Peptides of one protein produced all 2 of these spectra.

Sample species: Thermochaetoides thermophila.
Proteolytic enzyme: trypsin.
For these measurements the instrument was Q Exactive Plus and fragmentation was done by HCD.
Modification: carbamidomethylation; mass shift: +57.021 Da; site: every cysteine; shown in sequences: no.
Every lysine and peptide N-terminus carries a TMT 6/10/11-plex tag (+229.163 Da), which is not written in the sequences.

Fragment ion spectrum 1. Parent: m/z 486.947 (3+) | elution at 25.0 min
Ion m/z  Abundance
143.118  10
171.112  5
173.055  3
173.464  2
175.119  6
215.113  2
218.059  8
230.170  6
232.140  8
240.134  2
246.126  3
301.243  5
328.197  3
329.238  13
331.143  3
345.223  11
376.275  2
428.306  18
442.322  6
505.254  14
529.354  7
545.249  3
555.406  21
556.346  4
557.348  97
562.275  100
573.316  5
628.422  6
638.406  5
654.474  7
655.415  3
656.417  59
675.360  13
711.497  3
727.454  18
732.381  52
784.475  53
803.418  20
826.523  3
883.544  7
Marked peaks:
175.119  y1 +R
232.140  y2 +G
345.223  y3 +I
505.254  y4 +C
562.275  y5 +G
675.360  y6 +L
732.381  y7 +G
803.418  y8 +A
329.238  b1 +V
428.306  b2 +V
557.348  b3 +E
656.417  b4 +V
727.454  b5 +A
784.475  b6 +G
215.113  y2-NH3
328.197  y3-NH3
545.249  y5-NH3
638.406  b4-H2O
301.243  a1
529.354  a3
628.422  a4
143.118  int. VA-CO
171.112  int. VA
218.059  int. GC
331.143  int. LGC
230.170  intact tag
Best hit: VVEVAGLGCIGR 0.99

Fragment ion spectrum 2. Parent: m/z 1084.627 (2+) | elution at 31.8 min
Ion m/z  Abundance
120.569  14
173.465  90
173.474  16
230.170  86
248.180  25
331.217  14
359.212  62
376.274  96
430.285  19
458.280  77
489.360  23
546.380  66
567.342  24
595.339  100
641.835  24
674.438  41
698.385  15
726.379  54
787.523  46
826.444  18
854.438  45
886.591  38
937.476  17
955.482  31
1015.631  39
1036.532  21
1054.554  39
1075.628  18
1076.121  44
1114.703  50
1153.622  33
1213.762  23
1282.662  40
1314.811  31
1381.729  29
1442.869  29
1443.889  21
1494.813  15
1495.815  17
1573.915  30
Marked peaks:
376.274  y1 +K
489.360  y2 +I
546.380  y3 +G
674.438  y4 +Q
787.523  y5 +L
886.591  y6 +V
1015.631  y7 +E
1114.703  y8 +V
1213.762  y9 +V
1314.811  y10 +T
1442.869  y11 +Q
1573.915  y12 +M
359.212  b1 +E
458.280  b2 +V
595.339  b3 +H
726.379  b4 +M
854.438  b5 +Q
955.482  b6 +T
1054.554  b7 +V
1153.622  b8 +V
1282.662  b9 +E
641.835  b9 2+
1381.729  b10 +V
1494.813  b11 +L
937.476  b6-H2O
331.217  a1
430.285  a2
567.342  a3
698.385  a4
826.444  a5
1075.628  precursor-H2O 2+
1076.121  precursor-NH3 2+
230.170  intact tag
1495.815  b11 M+1
Best hit: EVHMQTVVEVLQGIK 0.99

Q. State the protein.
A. Actin-related protein 2/3 complex subunit 5 (CTHT_0005540, G0RY60, Chaetomium thermophilum).

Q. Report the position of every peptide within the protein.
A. EVHMQTVVEVLQGIK (90-104), VVEVAGLGCIGR (187-198).

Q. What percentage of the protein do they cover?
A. Residue count: 27 covered of 206 total (13%).